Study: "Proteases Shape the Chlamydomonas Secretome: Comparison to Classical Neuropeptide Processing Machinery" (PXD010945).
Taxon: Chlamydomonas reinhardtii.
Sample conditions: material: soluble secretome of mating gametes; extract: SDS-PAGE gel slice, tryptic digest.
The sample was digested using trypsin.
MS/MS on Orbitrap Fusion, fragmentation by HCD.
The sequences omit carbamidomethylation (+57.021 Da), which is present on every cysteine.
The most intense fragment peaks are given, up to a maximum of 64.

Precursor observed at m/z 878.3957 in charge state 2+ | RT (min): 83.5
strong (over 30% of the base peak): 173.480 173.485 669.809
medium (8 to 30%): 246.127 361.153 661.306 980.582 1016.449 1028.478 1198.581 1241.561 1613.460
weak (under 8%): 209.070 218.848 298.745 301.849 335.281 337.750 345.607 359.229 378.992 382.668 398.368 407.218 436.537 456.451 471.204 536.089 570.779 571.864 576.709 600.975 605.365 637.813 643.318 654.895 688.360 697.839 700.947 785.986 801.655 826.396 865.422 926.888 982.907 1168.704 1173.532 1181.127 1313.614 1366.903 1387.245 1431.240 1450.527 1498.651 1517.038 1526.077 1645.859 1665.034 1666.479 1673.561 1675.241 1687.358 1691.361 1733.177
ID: CLSGPPGASPFFM[+15.9949]SER
Estimated confidence: 90%
Modified residues: oxidation on M13 | Formula: C76H114N20O24S2 | Monoisotopic mass: 1754.7756 Da | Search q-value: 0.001 | Protein: alanine--glyoxylate transaminase (CHLRE_06g294650v5, A8JFJ2) | Position in protein: 243-258 | Precursor neutral mass: 1754.777 Da | Residues whose order the peaks leave open: C1-S3, P6-A8, S9-R16
Peak identities:
669.809  y(12)++
246.127  a(2)
1241.561  y(11)
1016.449  y(8)
361.153  b(3)
661.306  y(12)-NH3++
637.813  y(12)-CH4SO++
865.422  y(7)-CH4SO
Probable co-eluting peptide: VSIGSDAVDAAQAYYAR, 2+, precursor 878.93. Ions: y(5) 643.318, y(9) 1028.478, y(11) 1198.581, y(12) 1313.614